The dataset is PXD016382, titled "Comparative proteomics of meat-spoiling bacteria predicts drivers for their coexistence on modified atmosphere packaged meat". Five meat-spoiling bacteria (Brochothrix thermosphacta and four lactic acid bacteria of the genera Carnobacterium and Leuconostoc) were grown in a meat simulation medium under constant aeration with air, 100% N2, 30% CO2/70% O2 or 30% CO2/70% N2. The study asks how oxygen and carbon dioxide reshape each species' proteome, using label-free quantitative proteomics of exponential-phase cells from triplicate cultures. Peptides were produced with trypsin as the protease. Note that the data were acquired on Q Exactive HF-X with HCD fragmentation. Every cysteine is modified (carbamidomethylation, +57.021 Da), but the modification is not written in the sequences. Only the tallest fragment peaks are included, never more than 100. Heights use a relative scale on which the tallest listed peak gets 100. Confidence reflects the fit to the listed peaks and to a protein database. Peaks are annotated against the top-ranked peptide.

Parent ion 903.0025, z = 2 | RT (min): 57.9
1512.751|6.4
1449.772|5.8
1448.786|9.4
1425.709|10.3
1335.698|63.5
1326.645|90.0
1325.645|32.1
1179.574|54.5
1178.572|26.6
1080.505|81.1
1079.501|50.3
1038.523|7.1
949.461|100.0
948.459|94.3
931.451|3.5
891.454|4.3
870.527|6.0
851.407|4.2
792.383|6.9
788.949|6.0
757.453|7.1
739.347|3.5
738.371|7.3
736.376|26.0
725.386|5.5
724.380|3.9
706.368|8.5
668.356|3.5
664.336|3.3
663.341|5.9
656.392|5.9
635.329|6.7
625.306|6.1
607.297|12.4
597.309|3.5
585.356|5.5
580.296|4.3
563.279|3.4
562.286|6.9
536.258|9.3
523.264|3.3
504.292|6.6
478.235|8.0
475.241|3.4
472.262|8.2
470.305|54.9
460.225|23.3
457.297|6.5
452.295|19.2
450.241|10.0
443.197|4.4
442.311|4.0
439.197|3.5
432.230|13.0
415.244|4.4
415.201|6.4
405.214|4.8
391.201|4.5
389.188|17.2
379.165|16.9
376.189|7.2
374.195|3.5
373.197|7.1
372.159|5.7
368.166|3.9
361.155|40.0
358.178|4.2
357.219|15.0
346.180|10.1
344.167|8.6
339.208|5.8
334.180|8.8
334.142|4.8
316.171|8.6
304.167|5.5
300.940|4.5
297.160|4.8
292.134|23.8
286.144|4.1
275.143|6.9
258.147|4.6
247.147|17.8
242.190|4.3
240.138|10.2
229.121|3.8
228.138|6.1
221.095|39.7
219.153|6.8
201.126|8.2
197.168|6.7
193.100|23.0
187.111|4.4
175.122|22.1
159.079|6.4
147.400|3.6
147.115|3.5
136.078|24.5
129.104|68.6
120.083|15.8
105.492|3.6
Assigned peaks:
y1 +K	147.115
y3 +ND	376.189
y5 +SV	562.286
y6 +T	663.341
y7 +E	792.383
y8 +V	891.454
y9 +F	1038.523
y12 +PSL	1335.698
y12^2	668.356
y13 +L	1448.786
y14^2 +K	788.949
b2 +DL	229.121
b3 +K	357.219
b4 +L	470.305
y1-H2O	129.104
y3-H2O	358.178
b3-H2O	339.208
b4-H2O	452.295
a2	201.126
a4	442.311
immonium F	120.083
Ranked matches:
  DLKLPSLFVETSVNDK | 0.99
PTMs: none | Chemical formula: C81H133N19O27 | Calculated monoisotopic mass: 1803.9618 Da | Cleavages seen: 10 of 15 | Source protein: Metal ABC transporter substrate-binding protein (BTBSAS_40079, A0A1D2LM45) | Residues: 253-268 | Precursor neutral mass: 1803.990 Da | Order taken from the database: D1-L2, P5-L7, S12-V13, N14-D15
Probable co-eluting peptide: GYASVFVMPDTMSIER, charge 2, m/z 901.94; its peaks: y1 175.122, b2 221.095, b3 292.134, y2 304.167, b4 379.165, b5 478.235, b6 625.306, y5 635.329, b7 724.380, y6 736.376, y7 851.407, y8 948.459, y9 1079.501, y10 1178.572, y11 1325.645